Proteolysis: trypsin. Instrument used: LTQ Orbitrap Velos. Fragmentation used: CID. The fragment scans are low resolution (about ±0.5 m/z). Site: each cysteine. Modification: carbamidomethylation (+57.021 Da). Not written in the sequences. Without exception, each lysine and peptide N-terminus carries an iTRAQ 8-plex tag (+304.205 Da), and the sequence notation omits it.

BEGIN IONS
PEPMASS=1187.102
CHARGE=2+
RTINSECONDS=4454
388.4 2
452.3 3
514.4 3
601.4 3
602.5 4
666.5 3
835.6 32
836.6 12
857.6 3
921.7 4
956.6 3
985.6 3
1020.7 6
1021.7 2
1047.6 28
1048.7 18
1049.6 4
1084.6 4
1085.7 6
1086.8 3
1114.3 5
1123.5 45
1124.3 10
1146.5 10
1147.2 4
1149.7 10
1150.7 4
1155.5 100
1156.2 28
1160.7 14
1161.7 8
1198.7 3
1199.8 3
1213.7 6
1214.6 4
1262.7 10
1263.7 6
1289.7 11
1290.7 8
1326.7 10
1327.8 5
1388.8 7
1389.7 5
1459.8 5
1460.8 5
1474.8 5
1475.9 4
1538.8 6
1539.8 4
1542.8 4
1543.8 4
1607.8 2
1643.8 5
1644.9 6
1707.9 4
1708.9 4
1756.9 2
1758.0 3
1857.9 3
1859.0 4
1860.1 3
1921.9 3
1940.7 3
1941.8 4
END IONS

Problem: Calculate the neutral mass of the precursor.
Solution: From (m/z − 1.00728) × 2 we get 2372.189 Da.

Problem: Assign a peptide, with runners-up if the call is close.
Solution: M[Oxidation]TLTM[Oxidation]AVELPDSFSPELR (99%)

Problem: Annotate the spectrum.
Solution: b1 = 452.3; y4 = 514.4; y5 = 601.4; b3 = 666.5; y7 = 835.6; y7 M+1 = 836.6; b6 = 985.6; y9 = 1047.6; y9 M+1 = 1048.7; b7 = 1084.6; y10 = 1160.7; y10 M+1 = 1161.7; b8 = 1213.7; b8 M+1 = 1214.6; y11 = 1289.7; y11 M+1 = 1290.7; b9 = 1326.7; b9 M+1 = 1327.8; y12 = 1388.8; y12 M+1 = 1389.7; y13 = 1459.8; y13 M+1 = 1460.8; b11 = 1538.8; b11 M+1 = 1539.8; b12-H2O = 1607.8; y15 = 1707.9; y15 M+1 = 1708.9; y17 = 1921.9